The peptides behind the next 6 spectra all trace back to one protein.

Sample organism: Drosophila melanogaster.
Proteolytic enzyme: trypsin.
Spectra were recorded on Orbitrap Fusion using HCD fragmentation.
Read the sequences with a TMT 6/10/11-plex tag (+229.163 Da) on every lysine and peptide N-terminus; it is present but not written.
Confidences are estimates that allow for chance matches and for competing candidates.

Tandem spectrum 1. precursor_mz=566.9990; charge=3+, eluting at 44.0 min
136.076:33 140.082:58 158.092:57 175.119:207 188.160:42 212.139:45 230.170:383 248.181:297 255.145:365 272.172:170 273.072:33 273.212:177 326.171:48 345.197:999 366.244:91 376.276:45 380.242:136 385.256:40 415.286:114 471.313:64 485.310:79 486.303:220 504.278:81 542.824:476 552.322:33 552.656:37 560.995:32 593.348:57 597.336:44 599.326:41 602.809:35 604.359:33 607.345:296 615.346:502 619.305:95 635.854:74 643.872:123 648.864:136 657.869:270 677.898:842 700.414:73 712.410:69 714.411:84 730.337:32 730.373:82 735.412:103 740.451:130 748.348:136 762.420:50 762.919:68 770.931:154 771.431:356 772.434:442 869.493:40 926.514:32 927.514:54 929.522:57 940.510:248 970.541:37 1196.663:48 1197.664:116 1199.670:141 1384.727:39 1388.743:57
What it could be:
1. DGKPIDETLPR	very strong, 99%
Fragment assignments:
m/z 345.197: b1
m/z 677.898: y10^2
m/z 615.346: y5
m/z 542.824: b6^2
m/z 230.170: tag ion
m/z 255.145: y2-NH3
m/z 607.345: b7^2
m/z 657.869: b8^2
m/z 940.510: y8
m/z 486.303: y4
m/z 175.119: y1
m/z 272.172: y2
m/z 380.242: b3^2
m/z 648.864: b8-H2O^2
m/z 415.286: internal GK
m/z 714.411: b9^2
m/z 730.373: y6
m/z 485.310: b5^2
m/z 158.092: y1-NH3
m/z 1196.663: b7-NH3
m/z 326.171: internal PID
m/z 597.336: y5-H2O
m/z 385.256: y3
m/z 560.995: parent-H2O^3

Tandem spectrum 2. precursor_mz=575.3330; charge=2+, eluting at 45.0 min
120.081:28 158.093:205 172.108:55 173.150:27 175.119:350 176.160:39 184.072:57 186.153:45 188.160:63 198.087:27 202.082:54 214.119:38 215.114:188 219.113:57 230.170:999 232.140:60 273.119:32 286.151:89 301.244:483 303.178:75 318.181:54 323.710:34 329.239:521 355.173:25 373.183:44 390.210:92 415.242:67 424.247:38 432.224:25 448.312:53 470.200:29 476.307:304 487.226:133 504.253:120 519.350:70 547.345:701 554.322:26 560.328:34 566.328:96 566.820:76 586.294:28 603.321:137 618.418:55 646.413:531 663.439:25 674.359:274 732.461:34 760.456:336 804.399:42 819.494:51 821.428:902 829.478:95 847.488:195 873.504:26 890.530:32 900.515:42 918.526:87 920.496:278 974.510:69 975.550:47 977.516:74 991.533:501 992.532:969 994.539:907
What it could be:
1. VFAVNSAGR	very strong, 99%
Fragment assignments:
m/z 230.170: tag ion
m/z 821.428: y8
m/z 547.345: b3
m/z 646.413: b4
m/z 329.239: b1
m/z 301.244: a1
m/z 175.119: y1
m/z 760.456: b5
m/z 476.307: b2
m/z 674.359: y7
m/z 158.093: y1-NH3
m/z 847.488: b6
m/z 215.114: y2-NH3
m/z 603.321: y6
m/z 487.226: y5-NH3
m/z 504.253: y5
m/z 566.328: parent-H2O^2
m/z 829.478: b6-H2O
m/z 390.210: y4
m/z 286.151: y3-NH3
m/z 918.526: b7
m/z 566.820: parent-NH3^2
m/z 303.178: y3
m/z 519.350: a3
m/z 232.140: y2
m/z 219.113: internal FA
m/z 184.072: internal NS-H2O
m/z 618.418: a4
m/z 202.082: internal NS
m/z 318.181: internal FAV
m/z 448.312: a2
m/z 819.494: a6
m/z 975.550: b8
m/z 373.183: y4-NH3
m/z 804.399: y8-NH3
m/z 900.515: b7-H2O
m/z 214.119: internal VN
m/z 732.461: a5
m/z 890.530: a7
m/z 273.119: internal NSA
m/z 120.081: Imm-F
m/z 586.294: y6-NH3
m/z 432.224: internal FAVN

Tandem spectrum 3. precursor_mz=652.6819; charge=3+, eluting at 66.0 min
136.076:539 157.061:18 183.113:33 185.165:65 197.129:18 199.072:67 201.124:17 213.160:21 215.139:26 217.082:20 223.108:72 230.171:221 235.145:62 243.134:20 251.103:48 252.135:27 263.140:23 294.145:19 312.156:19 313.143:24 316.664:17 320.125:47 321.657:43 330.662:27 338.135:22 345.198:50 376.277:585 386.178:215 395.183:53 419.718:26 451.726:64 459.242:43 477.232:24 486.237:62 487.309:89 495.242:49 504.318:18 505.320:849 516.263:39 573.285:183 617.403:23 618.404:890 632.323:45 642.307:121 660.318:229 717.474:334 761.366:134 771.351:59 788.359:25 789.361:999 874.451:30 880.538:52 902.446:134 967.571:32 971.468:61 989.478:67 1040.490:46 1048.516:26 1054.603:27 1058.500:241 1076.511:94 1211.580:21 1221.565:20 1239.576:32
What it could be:
1. DNGGSEISSYVIEK	very strong, 99%
Fragment assignments:
m/z 789.361: b6
m/z 618.404: y3
m/z 505.320: y2
m/z 376.277: y1
m/z 136.076: Imm-Y
m/z 717.474: y4
m/z 1058.500: b9-H2O
m/z 660.318: b5
m/z 230.171: tag ion
m/z 573.285: b4
m/z 902.446: b7
m/z 761.366: a6
m/z 642.307: b5-H2O
m/z 1076.511: b9
m/z 487.309: y2-H2O
m/z 223.108: internal SY-CO
m/z 199.072: internal SE-H2O
m/z 989.478: b8
m/z 185.165: internal VI-CO
m/z 235.145: internal YV-CO
m/z 971.468: b8-H2O
m/z 771.351: b6-H2O
m/z 880.538: y5
m/z 345.198: b1
m/z 251.103: internal SY
m/z 320.125: internal SSY-H2O
m/z 632.323: a5
m/z 459.242: b2
m/z 516.263: b3
m/z 183.113: internal IS-H2O
m/z 1239.576: b10
m/z 967.571: y6
m/z 874.451: a7
m/z 1054.603: y7
m/z 215.139: internal EI-CO
m/z 1048.516: a9
m/z 263.140: internal YV
m/z 338.135: internal SSY
m/z 213.160: internal VI
m/z 1211.580: a10
m/z 217.082: internal SE
m/z 1221.565: b10-H2O
m/z 243.134: internal EI
m/z 201.124: internal IS

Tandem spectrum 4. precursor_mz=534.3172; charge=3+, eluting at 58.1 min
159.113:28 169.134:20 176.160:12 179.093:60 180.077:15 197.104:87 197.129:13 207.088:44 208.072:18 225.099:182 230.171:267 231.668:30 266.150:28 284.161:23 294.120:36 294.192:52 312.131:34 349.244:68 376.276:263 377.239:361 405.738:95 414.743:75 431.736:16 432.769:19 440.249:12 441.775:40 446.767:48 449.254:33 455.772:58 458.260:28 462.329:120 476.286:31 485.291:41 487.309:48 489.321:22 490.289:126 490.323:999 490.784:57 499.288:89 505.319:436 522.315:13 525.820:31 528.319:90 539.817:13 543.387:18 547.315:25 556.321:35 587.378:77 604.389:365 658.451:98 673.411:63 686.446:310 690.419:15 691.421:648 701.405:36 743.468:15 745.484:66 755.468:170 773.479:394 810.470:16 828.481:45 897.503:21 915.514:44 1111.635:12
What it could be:
1. FIPVSHSVEK	strong, 90%
Fragment assignments:
m/z 490.323: b2
m/z 691.421: y4
m/z 505.319: y2
m/z 773.479: b5
m/z 604.389: y3
m/z 377.239: b1
m/z 686.446: b4
m/z 230.171: tag ion
m/z 376.276: y1
m/z 225.099: internal SH
m/z 755.468: b5-H2O
m/z 462.329: a2
m/z 658.451: a4
m/z 405.738: y5-H2O^2
m/z 528.319: parent-H2O^3
m/z 499.288: b7^2
m/z 197.104: internal SH-CO
m/z 587.378: b3
m/z 414.743: y5^2
m/z 349.244: a1
m/z 745.484: a5
m/z 673.411: y4-H2O
m/z 455.772: b6^2
m/z 487.309: y2-H2O
m/z 446.767: b6-H2O^2
m/z 828.481: y5
m/z 207.088: internal SH-H2O
m/z 915.514: y6
m/z 294.120: internal SHS-H2O
m/z 556.321: y8^2
m/z 312.131: internal SHS
m/z 449.254: y6-H2O^2
m/z 458.260: y6^2
m/z 266.150: internal PVS-H2O
m/z 547.315: y8-H2O^2
m/z 284.161: internal PVS
m/z 897.503: y6-H2O
m/z 169.134: internal PV-CO
m/z 810.470: y5-H2O
m/z 539.817: b8-H2O^2
m/z 197.129: internal PV
m/z 1111.635: y8

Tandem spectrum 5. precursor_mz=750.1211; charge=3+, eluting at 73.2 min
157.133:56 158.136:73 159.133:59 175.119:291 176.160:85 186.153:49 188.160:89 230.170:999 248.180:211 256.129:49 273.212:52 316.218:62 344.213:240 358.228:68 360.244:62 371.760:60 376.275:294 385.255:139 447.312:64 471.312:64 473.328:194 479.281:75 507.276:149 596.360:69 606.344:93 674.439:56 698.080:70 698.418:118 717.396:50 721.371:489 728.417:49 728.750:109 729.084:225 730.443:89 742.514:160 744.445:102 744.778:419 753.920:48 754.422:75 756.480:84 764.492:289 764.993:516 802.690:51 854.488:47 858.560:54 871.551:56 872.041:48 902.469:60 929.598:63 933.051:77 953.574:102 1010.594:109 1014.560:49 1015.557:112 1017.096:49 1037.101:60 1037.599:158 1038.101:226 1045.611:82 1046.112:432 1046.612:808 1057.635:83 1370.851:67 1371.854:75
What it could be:
1. NYVDLKWEKPLR	very strong, 99%
Fragment assignments:
m/z 230.170: tag ion
m/z 764.993: y8^2+i
m/z 721.371: b4
m/z 175.119: y1
m/z 764.492: y8^2
m/z 344.213: b1
m/z 742.514: y4
m/z 507.276: b2
m/z 385.255: y3
m/z 744.445: parent-NH3^3
m/z 606.344: b3
m/z 1057.635: y6
m/z 479.281: a2
m/z 754.422: b8^2+i
m/z 596.360: b6^2
m/z 316.218: a1
m/z 371.760: y4^2
m/z 871.551: y5
m/z 753.920: b8^2

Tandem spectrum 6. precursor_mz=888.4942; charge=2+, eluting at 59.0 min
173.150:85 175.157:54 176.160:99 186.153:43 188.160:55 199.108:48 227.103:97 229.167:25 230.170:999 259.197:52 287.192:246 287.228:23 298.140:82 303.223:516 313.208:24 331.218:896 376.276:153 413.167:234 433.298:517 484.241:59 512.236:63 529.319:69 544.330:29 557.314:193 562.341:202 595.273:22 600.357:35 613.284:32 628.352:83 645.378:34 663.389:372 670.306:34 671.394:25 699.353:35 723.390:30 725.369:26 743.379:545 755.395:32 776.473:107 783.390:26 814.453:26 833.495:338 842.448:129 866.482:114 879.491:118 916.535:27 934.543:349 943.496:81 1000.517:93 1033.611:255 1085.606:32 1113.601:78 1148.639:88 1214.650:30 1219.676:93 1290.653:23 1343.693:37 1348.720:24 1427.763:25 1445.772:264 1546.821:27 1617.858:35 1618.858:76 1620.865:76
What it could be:
1. TPEADVTGLTEGK	very strong, 99%
Fragment assignments:
m/z 230.170: tag ion
m/z 331.218: b1
m/z 743.379: b5
m/z 433.298: y2
m/z 303.223: a1
m/z 663.389: y4
m/z 934.543: y7
m/z 833.495: y6
m/z 1445.772: y12
m/z 1033.611: y8
m/z 413.167: internal PEAD
m/z 562.341: y3
m/z 557.314: b3
m/z 376.276: y1
m/z 842.448: b6
m/z 879.491: parent-H2O^2
m/z 776.473: y5
m/z 227.103: internal PE
m/z 1000.517: b8
m/z 1219.676: y10
m/z 1148.639: y9
m/z 628.352: b4
m/z 298.140: internal PEA
m/z 943.496: b7
m/z 1113.601: b9
m/z 529.319: a3
m/z 512.236: internal PEADV
m/z 199.108: internal PE-CO
m/z 1343.693: b11
m/z 600.357: a4
m/z 645.378: y4-H2O
m/z 1085.606: a9
m/z 613.284: internal PEADVT
m/z 1214.650: b10
m/z 723.390: y12^2
m/z 544.330: y3-H2O
m/z 916.535: y7-H2O
m/z 814.453: a6
m/z 725.369: b5-H2O
m/z 1427.763: y12-H2O
m/z 1348.720: y11

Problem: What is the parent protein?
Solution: Bent, isoform F (bt, D1YSG0).